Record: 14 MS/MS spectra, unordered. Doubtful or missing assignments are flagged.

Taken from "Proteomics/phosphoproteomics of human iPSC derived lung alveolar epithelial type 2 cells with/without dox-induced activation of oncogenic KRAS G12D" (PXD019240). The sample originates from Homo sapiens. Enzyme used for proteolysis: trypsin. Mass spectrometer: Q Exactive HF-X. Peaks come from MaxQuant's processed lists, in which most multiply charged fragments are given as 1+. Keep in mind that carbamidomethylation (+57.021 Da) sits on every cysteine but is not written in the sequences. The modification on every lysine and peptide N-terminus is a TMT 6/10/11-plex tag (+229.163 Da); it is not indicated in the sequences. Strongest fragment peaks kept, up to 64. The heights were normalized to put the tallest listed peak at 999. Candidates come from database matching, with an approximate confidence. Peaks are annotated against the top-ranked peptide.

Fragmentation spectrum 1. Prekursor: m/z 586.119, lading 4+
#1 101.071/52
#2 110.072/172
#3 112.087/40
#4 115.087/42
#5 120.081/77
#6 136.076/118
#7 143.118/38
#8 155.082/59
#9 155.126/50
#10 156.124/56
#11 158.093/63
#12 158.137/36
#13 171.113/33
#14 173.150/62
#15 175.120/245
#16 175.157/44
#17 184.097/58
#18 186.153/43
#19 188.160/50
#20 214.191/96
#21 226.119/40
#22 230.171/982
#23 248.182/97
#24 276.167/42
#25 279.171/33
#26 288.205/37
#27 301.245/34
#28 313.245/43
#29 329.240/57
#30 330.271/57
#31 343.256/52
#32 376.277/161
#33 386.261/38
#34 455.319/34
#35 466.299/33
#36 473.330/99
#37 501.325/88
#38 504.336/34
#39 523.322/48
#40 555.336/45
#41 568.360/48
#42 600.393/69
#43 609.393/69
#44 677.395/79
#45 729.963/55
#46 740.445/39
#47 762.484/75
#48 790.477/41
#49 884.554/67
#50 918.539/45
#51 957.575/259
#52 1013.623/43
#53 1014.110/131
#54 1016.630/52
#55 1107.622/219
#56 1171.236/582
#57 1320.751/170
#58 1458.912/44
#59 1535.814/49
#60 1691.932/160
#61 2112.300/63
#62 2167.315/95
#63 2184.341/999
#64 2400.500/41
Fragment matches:
376.277: y1
504.336: y2
501.325: b3
600.393: b4
884.554: b6
473.330: a3
1171.236: precursor^2+
101.071: imm(Q)
112.087: imm(R-NH3)
230.171: whole tag
Matches:
#1 SLAVQRPASLEKVQK (prob. 90%)

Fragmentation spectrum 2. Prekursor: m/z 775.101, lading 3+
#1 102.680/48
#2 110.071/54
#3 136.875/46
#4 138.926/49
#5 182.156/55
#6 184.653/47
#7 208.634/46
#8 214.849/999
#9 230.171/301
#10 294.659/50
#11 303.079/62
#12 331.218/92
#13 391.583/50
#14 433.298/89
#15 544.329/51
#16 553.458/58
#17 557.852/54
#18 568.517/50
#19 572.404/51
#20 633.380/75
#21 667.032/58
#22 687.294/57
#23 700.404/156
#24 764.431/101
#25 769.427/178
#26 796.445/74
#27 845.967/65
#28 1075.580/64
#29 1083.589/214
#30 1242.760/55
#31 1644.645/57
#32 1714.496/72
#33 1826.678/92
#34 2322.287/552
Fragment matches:
433.298: y2
633.380: y4
796.445: y5
700.404: b8^2+
764.431: b9^2+
845.967: b10^2+
544.329: y3-H2O
331.218: a1
769.427: precursor-NH3^3+
230.171: whole tag
Matches:
#1 ELQKANQEQYAEGK (prob. 90%)

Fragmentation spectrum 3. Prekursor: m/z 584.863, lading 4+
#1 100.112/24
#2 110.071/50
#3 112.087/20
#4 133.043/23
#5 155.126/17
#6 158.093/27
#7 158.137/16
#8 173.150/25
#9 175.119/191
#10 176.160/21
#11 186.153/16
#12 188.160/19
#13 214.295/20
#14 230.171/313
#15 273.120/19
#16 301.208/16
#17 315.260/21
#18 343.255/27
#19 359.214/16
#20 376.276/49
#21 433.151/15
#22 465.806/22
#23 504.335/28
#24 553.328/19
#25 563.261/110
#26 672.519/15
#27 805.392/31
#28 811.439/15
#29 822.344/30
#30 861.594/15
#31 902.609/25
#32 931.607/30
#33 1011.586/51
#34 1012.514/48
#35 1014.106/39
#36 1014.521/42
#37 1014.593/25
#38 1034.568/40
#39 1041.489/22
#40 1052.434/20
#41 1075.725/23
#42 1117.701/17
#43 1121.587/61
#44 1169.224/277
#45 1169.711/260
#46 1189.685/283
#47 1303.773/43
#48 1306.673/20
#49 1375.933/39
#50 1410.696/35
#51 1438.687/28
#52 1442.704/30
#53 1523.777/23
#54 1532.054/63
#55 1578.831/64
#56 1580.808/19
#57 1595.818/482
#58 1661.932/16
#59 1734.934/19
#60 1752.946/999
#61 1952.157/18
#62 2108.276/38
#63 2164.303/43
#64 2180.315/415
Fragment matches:
376.276: y1
504.335: y3
861.594: y4
1075.725: y6
1532.054: y8
805.392: b6
230.171: whole tag
Matches:
#1 SGTQSDKVTLKGAK (prob. 90%)

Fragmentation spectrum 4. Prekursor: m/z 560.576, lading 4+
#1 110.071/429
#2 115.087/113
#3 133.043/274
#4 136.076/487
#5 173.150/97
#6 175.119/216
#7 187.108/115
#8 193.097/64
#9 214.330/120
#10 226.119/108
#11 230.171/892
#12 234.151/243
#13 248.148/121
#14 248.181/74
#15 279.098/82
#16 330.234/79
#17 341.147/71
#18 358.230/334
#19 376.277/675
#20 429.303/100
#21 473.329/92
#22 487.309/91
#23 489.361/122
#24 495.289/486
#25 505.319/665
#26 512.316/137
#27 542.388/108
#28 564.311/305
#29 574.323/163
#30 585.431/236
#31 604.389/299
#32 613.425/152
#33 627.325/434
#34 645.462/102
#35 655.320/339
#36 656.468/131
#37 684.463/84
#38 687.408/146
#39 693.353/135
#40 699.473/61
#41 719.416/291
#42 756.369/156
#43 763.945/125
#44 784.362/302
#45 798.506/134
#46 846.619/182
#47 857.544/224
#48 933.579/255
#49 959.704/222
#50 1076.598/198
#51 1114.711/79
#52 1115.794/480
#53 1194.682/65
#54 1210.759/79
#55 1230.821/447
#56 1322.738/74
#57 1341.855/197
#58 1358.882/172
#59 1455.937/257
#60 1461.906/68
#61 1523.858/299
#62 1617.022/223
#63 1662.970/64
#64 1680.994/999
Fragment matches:
376.277: y1
489.361: y2
846.619: y3
959.704: y4
1115.794: y6
1230.821: y7
1358.882: y8
1455.937: y9
358.230: b1
495.289: b2
248.148: b2^2+
655.320: b3
784.362: b4
1341.855: y8-NH3
330.234: a1
627.325: a3
756.369: a4
341.147: internal PQD
110.071: imm(H)
133.043: imm(C(cam))
230.171: whole tag
Matches:
#1 QHCEPQDGVIKIK (prob. 99%)

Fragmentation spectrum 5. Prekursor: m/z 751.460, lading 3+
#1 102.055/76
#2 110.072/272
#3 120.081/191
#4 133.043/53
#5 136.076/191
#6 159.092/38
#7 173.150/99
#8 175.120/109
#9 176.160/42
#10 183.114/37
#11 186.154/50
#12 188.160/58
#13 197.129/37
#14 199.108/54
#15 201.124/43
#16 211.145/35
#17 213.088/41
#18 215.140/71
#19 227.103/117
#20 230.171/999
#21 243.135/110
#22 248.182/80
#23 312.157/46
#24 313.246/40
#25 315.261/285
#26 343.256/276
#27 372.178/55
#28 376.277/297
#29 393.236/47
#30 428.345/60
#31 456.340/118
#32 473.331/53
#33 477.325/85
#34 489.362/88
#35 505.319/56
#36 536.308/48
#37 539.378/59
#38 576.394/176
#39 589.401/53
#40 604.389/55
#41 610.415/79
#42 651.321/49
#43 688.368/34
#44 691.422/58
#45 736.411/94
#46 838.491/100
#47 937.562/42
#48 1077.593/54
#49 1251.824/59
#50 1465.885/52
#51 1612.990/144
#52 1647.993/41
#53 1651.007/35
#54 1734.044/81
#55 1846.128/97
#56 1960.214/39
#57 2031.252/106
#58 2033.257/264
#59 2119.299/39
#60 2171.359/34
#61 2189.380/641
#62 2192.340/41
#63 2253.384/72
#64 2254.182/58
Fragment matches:
376.277: y1
477.325: y2
576.394: y3
691.422: y4
838.491: y5
937.562: y6
1465.885: y9
343.256: b1
456.340: b2
1846.128: y13-CH4SO
539.378: b3-CH4SO
610.415: b4-CH4SO
1251.824: b8-CH4SO
1612.990: b11-CH4SO
315.261: a1
428.345: a2
120.081: imm(F)
230.171: whole tag
Matches:
#1 ILM(+15.99)AINGKVFDVTK (prob. 99%)

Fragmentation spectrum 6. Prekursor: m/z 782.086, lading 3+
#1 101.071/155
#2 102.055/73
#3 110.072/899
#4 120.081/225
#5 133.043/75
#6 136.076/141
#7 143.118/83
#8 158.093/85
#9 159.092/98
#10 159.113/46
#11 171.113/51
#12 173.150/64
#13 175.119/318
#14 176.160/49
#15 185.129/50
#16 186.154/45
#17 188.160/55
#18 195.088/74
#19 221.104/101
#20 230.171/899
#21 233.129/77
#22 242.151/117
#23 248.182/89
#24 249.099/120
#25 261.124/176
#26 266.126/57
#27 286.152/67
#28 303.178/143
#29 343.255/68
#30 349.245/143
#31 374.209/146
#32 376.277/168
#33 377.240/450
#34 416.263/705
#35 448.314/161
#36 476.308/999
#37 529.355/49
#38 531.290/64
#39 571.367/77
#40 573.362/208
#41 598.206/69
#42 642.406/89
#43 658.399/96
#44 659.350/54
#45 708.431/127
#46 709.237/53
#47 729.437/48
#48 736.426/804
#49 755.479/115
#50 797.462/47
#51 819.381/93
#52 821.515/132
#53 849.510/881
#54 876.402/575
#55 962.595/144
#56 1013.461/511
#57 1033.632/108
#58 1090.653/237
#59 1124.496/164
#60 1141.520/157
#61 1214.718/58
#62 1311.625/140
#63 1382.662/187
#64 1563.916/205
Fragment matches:
175.119: y1
303.178: y3
416.263: y4
531.290: y5
659.350: y6
819.381: y7
876.402: y8
1013.461: y9
1141.520: y10
1311.625: y12
1382.662: y13
377.240: b1
476.308: b2
573.362: b3
736.426: b4
849.510: b5
962.595: b6
1033.632: b7
1090.653: b8
158.093: y1-NH3
286.152: y3-NH3
1124.496: y10-NH3
349.245: a1
448.314: a2
708.431: a4
821.515: a5
143.118: internal GI-CO
171.113: internal GI
185.129: internal IA
195.088: internal HG
233.129: internal PY-CO
242.151: internal IQ
261.124: internal PY
266.126: internal QH
374.209: internal PYL
101.071: imm(Q)
110.072: imm(H)
120.081: imm(F)
133.043: imm(C(cam))
136.076: imm(Y)
230.171: whole tag
Matches:
#1 FVPYLIAGIQHGCQDIGAR (prob. 99%)

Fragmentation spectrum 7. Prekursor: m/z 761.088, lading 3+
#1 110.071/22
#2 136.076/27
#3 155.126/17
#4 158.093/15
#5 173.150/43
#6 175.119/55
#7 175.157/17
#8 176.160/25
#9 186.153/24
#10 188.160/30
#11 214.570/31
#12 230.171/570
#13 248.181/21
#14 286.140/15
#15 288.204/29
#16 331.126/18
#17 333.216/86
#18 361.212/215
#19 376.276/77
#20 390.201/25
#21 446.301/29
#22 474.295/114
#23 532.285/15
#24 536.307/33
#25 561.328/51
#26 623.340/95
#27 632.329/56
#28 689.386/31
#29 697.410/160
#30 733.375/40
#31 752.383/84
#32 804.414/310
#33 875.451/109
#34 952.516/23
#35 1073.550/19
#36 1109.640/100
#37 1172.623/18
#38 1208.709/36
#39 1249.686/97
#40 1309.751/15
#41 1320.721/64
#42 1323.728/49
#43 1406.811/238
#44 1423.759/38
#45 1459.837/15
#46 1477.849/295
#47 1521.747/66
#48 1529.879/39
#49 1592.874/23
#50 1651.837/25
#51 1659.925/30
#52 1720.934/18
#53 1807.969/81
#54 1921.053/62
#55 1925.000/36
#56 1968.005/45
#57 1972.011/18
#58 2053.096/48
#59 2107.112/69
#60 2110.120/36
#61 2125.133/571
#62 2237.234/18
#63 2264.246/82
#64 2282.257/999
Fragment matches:
376.276: y1
536.307: y2
623.340: y3
752.383: y4
1109.640: y5
1208.709: y6
1309.751: y7
1406.811: y8
1477.849: y9
1592.874: y10
1720.934: y11
1807.969: y12
1921.053: y13
361.212: b1
474.295: b2
561.328: b3
689.386: b4
804.414: b5
875.451: b6
1073.550: b8
1172.623: b9
1529.879: b10
1459.837: y9-H2O
952.516: y13-NH3^2+
333.216: a1
446.301: a2
331.126: internal SQD
230.171: whole tag
Matches:
#1 MLSQDAPTVKESCK (prob. 99%)

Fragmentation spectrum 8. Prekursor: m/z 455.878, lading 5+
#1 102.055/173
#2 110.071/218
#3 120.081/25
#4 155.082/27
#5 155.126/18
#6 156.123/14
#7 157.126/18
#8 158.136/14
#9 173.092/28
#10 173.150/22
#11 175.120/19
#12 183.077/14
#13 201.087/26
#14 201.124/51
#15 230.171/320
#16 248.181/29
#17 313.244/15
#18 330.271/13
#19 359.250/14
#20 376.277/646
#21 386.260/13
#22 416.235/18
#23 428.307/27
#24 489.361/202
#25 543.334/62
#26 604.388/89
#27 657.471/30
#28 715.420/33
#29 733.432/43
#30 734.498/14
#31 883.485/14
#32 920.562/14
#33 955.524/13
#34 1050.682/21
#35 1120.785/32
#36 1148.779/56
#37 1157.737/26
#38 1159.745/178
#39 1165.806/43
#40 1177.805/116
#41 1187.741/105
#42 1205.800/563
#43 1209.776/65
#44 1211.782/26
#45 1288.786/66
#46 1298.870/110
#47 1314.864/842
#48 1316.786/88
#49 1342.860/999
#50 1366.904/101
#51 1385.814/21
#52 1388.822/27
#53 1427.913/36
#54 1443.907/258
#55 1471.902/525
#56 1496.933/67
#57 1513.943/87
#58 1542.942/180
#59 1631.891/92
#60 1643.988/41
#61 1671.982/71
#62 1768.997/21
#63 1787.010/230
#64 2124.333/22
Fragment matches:
376.277: y1
489.361: y2
604.388: y3
733.432: y4
734.498: b2
1148.779: b4
1205.800: b5
1342.860: b6
1471.902: b7
1542.942: b8
1671.982: b9
1787.010: b10
359.250: y1-NH3
715.420: y4-H2O
1768.997: b10-H2O
1120.785: a4
1177.805: a5
1314.864: a6
1443.907: a7
1643.988: a9
173.092: internal EA-CO
183.077: internal EA-H2O
201.087: internal EA
102.055: imm(E)
110.071: imm(H)
120.081: imm(F)
230.171: whole tag
Matches:
#1 FKGKGHEAEDLK (prob. 99%)

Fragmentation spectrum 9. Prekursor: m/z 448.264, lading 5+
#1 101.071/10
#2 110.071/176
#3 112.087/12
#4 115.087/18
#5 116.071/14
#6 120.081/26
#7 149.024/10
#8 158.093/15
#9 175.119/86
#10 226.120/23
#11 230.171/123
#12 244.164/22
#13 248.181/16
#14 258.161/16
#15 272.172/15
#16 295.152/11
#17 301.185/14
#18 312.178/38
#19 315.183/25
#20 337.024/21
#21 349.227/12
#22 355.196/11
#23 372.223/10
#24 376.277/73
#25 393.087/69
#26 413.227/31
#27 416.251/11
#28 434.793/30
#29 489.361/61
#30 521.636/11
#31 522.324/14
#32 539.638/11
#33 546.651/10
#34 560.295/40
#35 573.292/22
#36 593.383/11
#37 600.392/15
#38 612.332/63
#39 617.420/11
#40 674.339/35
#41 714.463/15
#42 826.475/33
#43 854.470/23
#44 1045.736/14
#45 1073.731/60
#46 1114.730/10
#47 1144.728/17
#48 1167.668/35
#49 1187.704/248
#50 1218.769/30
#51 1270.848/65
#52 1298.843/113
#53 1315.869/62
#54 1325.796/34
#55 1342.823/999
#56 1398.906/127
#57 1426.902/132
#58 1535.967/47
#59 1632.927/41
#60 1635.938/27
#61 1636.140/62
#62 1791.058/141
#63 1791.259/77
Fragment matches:
175.119: y1
312.178: y2
413.227: y3
560.295: y4
674.339: y5
1073.731: b3
1298.843: b5
1426.902: b6
158.093: y1-NH3
295.152: y2-NH3
1045.736: a3
1270.848: a5
1398.906: a6
101.071: imm(Q)
110.071: imm(H)
112.087: imm(R-NH3)
120.081: imm(F)
230.171: whole tag
Matches:
#1 KEKPQQHNFTHR (prob. 99%)

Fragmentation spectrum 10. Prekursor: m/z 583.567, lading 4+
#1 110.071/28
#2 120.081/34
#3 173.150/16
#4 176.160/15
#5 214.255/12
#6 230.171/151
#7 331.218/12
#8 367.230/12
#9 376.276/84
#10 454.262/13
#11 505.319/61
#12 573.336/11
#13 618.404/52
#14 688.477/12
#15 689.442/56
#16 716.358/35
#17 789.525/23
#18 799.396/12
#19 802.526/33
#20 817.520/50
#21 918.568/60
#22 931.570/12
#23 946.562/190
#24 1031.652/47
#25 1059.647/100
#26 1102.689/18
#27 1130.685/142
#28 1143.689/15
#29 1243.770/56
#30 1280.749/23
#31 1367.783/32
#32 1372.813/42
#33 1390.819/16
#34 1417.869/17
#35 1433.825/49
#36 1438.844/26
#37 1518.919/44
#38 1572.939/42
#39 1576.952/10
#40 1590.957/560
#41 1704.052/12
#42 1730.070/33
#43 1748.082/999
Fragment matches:
376.276: y1
1143.689: y7
1280.749: y8
1367.783: y9
367.230: b1
454.262: b2
716.358: b4
799.396: b5-H2O
573.336: a3
110.071: imm(H)
120.081: imm(F)
230.171: whole tag
Matches:
#1 HSFDTFSHQRPCLLK (prob. 90%)

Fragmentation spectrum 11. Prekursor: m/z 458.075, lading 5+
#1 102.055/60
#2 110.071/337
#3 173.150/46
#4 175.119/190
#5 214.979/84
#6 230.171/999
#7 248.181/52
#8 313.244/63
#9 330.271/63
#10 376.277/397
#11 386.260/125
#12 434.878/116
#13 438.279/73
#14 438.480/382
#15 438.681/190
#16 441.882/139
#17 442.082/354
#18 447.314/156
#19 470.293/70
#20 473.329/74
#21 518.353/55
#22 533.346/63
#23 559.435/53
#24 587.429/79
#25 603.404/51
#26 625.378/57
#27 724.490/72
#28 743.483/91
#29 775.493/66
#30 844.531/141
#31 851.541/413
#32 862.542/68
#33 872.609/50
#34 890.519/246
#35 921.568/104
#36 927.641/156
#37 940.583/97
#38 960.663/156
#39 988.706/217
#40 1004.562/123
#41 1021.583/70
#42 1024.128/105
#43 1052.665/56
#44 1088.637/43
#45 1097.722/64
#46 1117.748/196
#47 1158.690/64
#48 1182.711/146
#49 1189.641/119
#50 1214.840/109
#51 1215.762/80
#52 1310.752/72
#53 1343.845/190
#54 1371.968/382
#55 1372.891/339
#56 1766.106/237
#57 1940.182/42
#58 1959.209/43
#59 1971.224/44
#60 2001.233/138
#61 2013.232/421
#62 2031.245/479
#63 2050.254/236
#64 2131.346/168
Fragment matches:
376.277: y1
603.404: y3
960.663: y4
1097.722: y5
587.429: b1
775.493: b3
890.519: b4
1004.562: b5
1189.641: b7
559.435: a1
110.071: imm(H)
230.171: whole tag
Matches:
#1 KGMDNQGHKNLK (prob. 99%)

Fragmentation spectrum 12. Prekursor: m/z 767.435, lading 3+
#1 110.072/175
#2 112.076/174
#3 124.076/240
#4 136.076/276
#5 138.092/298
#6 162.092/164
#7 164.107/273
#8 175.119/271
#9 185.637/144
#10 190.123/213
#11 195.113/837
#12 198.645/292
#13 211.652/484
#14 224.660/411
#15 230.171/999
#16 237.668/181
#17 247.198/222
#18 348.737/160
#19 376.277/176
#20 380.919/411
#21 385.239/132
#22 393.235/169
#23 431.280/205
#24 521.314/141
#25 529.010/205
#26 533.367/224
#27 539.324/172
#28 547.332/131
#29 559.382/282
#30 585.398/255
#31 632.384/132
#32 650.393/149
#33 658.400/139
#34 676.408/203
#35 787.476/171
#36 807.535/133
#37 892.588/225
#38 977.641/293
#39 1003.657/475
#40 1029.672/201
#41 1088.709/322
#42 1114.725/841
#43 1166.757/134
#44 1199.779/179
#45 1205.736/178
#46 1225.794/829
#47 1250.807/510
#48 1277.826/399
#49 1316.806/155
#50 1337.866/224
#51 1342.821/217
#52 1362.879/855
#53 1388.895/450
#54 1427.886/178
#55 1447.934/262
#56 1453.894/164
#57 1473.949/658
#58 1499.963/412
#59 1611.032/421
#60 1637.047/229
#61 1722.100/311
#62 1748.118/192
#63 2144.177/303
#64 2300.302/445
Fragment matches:
175.119: y1
632.384: y8^2+
393.235: b1
2300.302: precursor
136.076: imm(Y)
230.171: whole tag
Matches:
#1 YLTAEETDKIINYLR (prob. 60%)
#2 another sequence or form (prob. 40%)

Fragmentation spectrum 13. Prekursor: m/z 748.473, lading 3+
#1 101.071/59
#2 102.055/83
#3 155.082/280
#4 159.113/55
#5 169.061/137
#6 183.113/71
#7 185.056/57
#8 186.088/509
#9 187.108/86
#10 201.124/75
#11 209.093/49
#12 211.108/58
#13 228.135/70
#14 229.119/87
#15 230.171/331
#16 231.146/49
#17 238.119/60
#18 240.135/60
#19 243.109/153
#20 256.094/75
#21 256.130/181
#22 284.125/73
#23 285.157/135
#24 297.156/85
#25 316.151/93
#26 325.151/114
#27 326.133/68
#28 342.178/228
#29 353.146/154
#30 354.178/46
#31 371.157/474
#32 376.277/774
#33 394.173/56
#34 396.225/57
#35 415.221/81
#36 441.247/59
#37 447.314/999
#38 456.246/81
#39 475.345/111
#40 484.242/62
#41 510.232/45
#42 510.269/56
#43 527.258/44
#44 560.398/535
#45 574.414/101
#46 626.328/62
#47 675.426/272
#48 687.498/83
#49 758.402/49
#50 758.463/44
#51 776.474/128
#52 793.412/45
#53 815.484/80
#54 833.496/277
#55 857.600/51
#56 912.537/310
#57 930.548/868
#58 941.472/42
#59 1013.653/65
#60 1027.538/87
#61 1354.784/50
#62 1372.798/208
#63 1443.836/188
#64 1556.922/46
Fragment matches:
376.277: y1
475.345: y2
574.414: y3
687.498: y4
1013.653: b6
1372.798: b10
1443.836: b11
1556.922: b12
1354.784: b10-H2O
101.071: imm(Q)
230.171: whole tag
Matches:
#1 AKAGVQSGTNALLVVK (prob. 90%)

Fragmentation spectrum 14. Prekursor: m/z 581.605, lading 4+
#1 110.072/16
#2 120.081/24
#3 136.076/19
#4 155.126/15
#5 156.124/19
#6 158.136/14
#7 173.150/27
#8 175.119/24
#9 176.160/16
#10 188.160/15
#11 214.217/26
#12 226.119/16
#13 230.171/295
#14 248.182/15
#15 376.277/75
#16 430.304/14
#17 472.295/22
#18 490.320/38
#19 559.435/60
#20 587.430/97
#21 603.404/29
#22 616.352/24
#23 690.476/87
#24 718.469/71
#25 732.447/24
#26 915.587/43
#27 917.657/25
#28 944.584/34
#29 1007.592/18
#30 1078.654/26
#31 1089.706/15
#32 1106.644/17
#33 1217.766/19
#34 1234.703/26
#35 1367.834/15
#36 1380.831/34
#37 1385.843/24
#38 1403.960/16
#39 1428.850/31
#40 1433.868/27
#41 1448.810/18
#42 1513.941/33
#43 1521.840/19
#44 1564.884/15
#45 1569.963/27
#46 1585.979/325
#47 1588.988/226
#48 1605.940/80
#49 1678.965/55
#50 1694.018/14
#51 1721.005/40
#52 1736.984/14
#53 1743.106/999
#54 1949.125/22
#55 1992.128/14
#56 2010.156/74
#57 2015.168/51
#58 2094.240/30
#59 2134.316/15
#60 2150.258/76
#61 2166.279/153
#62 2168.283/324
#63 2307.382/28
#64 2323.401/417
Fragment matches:
376.277: y1
490.320: y2
603.404: y3
732.447: y4
1089.706: y5
1217.766: y6
1380.831: y7
1605.940: y9
1736.984: y10
587.430: b1
718.469: b2
472.295: b4^2+
1106.644: b5
1234.703: b6
1721.005: b8
559.435: a1
690.476: a2
1078.654: a5
2323.401: precursor
136.076: imm(Y)
230.171: whole tag
Matches:
#1 KMPQYQKELNK (prob. 99%)